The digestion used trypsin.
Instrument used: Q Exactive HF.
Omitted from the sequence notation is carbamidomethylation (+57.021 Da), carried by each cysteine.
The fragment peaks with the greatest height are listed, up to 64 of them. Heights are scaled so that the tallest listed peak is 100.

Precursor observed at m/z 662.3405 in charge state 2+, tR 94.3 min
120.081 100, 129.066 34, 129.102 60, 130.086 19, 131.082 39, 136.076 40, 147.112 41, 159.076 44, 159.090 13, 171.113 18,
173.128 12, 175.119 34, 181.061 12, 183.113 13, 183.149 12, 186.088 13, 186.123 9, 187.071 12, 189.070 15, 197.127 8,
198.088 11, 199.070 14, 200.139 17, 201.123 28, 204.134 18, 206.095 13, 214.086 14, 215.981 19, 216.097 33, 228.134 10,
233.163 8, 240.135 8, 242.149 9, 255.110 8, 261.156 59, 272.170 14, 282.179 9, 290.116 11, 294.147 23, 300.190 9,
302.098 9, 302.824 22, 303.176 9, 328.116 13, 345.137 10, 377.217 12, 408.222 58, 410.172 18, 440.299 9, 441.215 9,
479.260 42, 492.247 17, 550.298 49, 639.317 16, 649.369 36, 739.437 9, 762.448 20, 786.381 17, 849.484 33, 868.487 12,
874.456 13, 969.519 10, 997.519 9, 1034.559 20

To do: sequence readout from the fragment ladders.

In neutral form, the 2+ precursor at m/z 662.3405 has a mass of 1322.666 Da.

y series, read from the C-terminus, beginning at water plus a proton (19.018):
y1 147.112: +128.094 = K
y2 204.134: +57.022 = G
y3 261.156: +57.022 = G
y4 408.222: +147.066 = F
y5 479.260: +71.038 = A
y6 550.298: +71.038 = A
y7 649.369: +99.071 = V
y8 762.448: +113.079 = L/I
y9 849.484: +87.036 = S
y11 1034.559: +185.075 = possibly A + N, or G + Q (order not shown)
Last y ion to MH+: 289.11 = an unresolved gap

b ions: N-terminus first, starting mass one proton (1.007):
b2 159.076: +158.069 = possibly A + S, or G + T (order not shown)
b3 290.116: +131.040 = M

From these steps alone: (158.069 Da)M(185.075 Da)SLVAAFGGK. Each L may be isoleucine.

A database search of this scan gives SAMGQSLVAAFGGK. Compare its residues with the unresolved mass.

- SA: calculated 158.069, observed 158.069
- GQ: calculated 185.080, observed 185.075
Peptide mass: 1322.665 Da (calculated).

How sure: 0.99
Peak identities: 147.112 = y_1 | 204.134 = y_2 | 261.156 = y_3 | 408.222 = y_4 | 479.260 = y_5 | 550.298 = y_6 | 649.369 = y_7 | 762.448 = y_8 | 849.484 = y_9 | 1034.559 = y_11 | 159.076 = b_2 | 290.116 = b_3 | 129.102 = y_1-H2O | 130.086 = y_1-NH3 | 186.123 = y_2-H2O | 131.082 = a_2 | 171.113 = int. VA | 173.128 = int. SL-CO | 183.113 = int. SL-H2O | 186.088 = int. GQ | 189.070 = int. MG | 198.088 = int. QS-H2O | 201.123 = int. SL | 216.097 = int. QS | 242.149 = int. VAA | 282.179 = int. SLV-H2O | 300.190 = int. SLV | 120.081 = imm F